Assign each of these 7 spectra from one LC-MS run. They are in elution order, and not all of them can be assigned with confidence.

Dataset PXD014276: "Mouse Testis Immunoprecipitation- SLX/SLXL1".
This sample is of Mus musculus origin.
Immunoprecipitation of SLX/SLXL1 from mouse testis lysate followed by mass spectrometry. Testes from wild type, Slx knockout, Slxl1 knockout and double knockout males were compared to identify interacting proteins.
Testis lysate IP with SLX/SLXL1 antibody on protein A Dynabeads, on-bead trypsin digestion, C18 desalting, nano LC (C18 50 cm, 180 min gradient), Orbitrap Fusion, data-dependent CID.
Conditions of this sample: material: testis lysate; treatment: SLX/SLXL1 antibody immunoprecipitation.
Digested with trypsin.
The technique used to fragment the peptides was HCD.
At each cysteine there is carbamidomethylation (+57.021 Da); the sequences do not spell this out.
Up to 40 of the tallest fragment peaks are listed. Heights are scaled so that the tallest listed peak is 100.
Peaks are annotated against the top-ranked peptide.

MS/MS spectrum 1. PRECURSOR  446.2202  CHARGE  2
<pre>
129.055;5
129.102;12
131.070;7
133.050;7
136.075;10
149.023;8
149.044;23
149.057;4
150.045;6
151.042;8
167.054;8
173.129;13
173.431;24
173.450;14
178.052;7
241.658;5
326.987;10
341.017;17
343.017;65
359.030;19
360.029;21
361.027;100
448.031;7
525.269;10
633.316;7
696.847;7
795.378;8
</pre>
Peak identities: none made
Proposed peptide: no peptide assigned
Observed mass: 890.426 Da

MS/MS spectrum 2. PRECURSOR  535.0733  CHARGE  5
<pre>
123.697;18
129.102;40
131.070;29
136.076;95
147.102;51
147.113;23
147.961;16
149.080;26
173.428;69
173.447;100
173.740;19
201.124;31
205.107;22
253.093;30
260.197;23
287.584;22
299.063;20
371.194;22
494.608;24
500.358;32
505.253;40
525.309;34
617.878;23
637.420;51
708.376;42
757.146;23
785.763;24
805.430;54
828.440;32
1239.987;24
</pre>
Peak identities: none made
Proposed peptide: unknown
Observed mass: 2670.330 Da

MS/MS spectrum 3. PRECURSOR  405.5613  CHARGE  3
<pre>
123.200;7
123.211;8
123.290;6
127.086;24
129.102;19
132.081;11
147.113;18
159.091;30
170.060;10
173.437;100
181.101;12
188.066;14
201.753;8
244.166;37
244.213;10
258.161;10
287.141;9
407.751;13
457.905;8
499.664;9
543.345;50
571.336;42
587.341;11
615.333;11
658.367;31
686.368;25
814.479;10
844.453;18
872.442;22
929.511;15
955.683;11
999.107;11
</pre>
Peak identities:
  147.11 y1 +K
  244.17 y2 +P
  814.48 y7
  407.75 y7(2+)
  929.51 y8 +D
  129.10 y1-H2O
  258.16 a2
  159.09 Imm-W
Proposed peptide: VWDVRPFAPK (80%); or another sequence or form (20%)
Observed mass: 1213.662 Da

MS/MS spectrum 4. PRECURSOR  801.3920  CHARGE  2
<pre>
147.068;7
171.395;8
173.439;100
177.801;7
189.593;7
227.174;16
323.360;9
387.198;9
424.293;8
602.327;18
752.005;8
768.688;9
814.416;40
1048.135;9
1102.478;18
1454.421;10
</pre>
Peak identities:
  602.33 y5
  814.42 y7 +PD
  1102.48 y9 +CQ
  227.17 b2 +LL
Proposed peptide: LLAAMCQPDGELQR (90%)
Mass error: -0.4 ppm | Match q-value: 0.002 | Observed mass: 1600.769 Da

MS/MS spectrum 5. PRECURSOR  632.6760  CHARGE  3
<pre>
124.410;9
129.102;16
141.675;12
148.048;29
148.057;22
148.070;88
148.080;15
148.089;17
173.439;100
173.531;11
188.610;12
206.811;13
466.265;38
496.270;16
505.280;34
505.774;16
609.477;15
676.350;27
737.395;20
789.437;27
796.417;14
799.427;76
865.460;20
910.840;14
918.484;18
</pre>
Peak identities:
  676.35 y6
  789.44 y7 +L
  918.48 y8 +E
  737.40 b7
  865.46 b8 +Q
  129.10 y1-H2O
Proposed peptide: ATVRPPDQLELTDAELK (90%)
Mass error: +3.2 ppm | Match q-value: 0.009 | Protein match: Dynein axonemal intermediate chain 1 (Dnai1, Q8C0M8) | Organism: Mus musculus | Observed mass: 1895.006 Da

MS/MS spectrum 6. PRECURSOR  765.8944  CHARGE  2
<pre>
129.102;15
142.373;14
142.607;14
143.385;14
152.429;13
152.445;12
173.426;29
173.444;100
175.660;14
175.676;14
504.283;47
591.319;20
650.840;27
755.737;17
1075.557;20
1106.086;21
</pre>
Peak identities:
  504.28 y4
  591.32 y5 +S
  1075.56 y9
  650.84 y11(2+) +PQ
  129.10 y1-H2O
Proposed peptide: MVPQGQLWSPPYK (90%)
Mass error: +2.7 ppm | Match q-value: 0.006 | Protein match: Coiled-coil domain-containing protein 157 (Ccdc157, Q5SPX1) | Organism: Mus musculus | Observed mass: 1529.774 Da

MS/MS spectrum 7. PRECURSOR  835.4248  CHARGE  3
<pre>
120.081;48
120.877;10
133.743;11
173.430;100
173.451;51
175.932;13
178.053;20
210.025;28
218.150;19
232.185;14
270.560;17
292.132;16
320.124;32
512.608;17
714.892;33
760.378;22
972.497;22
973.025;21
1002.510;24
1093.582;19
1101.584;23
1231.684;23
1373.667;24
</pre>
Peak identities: none made
Proposed peptide: not identified
Observed mass: 2503.253 Da